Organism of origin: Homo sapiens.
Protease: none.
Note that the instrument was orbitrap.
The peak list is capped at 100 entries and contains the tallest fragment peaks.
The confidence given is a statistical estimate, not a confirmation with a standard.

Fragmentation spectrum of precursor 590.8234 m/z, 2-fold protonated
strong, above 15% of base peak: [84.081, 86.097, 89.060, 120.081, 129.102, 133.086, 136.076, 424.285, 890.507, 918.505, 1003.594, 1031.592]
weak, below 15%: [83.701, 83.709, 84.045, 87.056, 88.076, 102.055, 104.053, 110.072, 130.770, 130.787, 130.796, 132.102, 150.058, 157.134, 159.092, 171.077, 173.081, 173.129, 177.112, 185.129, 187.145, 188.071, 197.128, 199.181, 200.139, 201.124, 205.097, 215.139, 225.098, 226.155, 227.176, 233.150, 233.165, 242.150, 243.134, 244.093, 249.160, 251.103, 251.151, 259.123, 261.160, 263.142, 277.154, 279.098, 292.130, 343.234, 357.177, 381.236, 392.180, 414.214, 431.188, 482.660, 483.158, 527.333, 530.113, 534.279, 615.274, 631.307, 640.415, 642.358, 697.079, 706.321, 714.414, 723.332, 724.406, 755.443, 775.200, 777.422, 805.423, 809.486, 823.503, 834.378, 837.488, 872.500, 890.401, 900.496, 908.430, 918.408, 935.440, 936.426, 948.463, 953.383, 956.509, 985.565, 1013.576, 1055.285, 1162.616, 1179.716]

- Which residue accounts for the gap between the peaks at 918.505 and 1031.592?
  A difference of 113.087 is observed; it matches leucine or isoleucine (L/I), residue mass 113.084.

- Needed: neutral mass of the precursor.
  (m/z − 1.00728) × 2 = 1179.632 Da.

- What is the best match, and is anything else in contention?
  ERIKDYLLM (very high)

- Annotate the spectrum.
  a8 = 1003.594, a7 = 890.507, imm. L/I = 86.097, b7 = 918.505, imm. Y = 136.076, imm. K-NH3 = 84.081, b8 = 1031.592, y2 = 263.142, b7-H2O = 900.496, b5 = 642.358, imm. E-H2O = 84.045, b6 = 805.423, y1 = 150.058, b8-H2O = 1013.576, b4 = 527.333, a1 = 102.055, a6 = 777.422, imm. M = 104.053, DYL internal = 392.180

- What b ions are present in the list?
  b4, b5, b6, b7 and b8.